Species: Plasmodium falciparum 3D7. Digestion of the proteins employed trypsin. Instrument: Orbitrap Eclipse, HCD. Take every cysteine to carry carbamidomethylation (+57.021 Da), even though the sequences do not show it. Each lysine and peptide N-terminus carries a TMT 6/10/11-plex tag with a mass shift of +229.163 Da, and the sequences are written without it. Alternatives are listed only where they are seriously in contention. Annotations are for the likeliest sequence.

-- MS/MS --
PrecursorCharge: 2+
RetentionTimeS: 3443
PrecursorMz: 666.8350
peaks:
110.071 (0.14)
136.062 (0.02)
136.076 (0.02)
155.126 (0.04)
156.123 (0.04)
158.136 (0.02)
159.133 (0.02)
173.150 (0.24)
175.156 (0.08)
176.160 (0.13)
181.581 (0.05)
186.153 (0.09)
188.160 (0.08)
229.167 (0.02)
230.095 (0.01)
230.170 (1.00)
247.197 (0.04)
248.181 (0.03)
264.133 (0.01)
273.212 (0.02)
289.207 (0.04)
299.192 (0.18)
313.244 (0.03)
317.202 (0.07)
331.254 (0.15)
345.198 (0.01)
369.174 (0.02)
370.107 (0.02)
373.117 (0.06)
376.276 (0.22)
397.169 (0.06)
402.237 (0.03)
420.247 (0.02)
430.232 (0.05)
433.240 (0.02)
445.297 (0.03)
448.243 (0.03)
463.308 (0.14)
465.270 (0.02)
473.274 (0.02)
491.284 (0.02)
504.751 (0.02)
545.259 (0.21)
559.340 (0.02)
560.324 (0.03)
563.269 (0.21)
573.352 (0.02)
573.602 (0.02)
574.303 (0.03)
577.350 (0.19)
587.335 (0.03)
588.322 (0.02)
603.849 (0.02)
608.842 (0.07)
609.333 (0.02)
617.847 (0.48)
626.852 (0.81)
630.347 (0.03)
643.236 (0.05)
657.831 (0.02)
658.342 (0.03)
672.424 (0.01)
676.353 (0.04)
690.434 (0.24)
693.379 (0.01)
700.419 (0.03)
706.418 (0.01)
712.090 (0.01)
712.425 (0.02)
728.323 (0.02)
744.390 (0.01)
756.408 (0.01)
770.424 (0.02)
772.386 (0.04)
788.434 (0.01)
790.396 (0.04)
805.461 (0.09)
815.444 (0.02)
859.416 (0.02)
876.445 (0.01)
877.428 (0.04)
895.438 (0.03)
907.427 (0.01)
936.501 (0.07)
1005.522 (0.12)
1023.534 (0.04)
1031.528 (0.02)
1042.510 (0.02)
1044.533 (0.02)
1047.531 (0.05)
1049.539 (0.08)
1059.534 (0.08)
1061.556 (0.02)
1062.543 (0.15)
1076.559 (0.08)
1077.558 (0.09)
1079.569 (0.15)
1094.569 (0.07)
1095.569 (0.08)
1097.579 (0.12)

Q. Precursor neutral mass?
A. First m/z − 1.00728, then × 2: 1331.655 Da.

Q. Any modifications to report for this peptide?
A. Yes. Modification entry: phosphorylation on S1.

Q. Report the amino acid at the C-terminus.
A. Lysine (K)

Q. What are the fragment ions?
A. whole tag = 230.17, precursor-H3PO4²⁺ = 617.85, y4 = 690.43, y1 = 376.28, b3-H3PO4 = 545.26, y3 = 577.35, y2 = 463.31, y5 = 805.46, y6 = 936.50, b1 = 397.17, b2-H3PO4 = 430.23, b3 = 643.24, b5-H3PO4 = 772.39, y3-NH3 = 560.32, y2-H2O = 445.30, b4-H3PO4 = 658.34, precursor-H2O²⁺ = 657.83, b6-H3PO4 = 859.42, a1 = 369.17, y3-H2O = 559.34, y5-NH3 = 788.43, y4-H2O = 672.42

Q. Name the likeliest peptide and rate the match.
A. S[Phospho]MDINSK
Chance of being right: 0.99

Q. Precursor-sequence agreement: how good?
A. The computed m/z is 666.8354; the error is therefore -0.6 ppm.

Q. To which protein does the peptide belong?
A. SCD domain-containing protein (PF3D7_1456500, Q8IKR4), residues 2309 to 2315.

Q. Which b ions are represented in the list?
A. b1 and b3.

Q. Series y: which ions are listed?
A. y1, y2, y3, y4, y5 and y6.